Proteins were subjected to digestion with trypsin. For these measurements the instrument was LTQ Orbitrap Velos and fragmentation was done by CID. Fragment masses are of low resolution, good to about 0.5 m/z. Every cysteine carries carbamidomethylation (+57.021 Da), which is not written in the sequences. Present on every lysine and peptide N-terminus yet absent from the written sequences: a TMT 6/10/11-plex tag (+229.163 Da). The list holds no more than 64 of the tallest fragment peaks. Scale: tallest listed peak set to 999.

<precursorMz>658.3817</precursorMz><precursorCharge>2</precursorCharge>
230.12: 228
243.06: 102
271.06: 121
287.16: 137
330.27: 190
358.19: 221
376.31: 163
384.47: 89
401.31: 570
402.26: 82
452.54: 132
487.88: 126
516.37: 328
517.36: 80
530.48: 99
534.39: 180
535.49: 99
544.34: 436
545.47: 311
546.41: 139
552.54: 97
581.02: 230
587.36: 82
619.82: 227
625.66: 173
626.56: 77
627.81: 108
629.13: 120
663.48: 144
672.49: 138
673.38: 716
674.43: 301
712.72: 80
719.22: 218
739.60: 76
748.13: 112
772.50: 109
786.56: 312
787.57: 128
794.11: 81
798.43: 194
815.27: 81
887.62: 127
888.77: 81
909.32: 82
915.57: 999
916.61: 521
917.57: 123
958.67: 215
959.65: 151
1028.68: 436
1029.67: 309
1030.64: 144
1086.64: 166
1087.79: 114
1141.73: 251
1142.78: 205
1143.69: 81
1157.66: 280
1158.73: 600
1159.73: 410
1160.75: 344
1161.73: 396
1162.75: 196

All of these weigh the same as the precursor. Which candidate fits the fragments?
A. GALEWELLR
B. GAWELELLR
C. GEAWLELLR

GAWELELLR, option B.

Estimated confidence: near certain
Annotated peaks: 915.57 (b6); 673.38 (b4); 401.31 (y3); 916.61 (b6 13C); 1028.68 (b7); 544.34 (b3); 516.37 (a3); 786.56 (b5); 1029.67 (y8); 674.43 (b4 13C); 1141.73 (b8); 358.19 (b2); 958.67 (y7); 1142.78 (b8 13C); 330.27 (a2); 959.65 (y7 13C); 1030.64 (y8 13C); 287.16 (b1); 787.57 (b5 13C); 772.50 (y6); 530.48 (y4); 402.26 (y3 13C)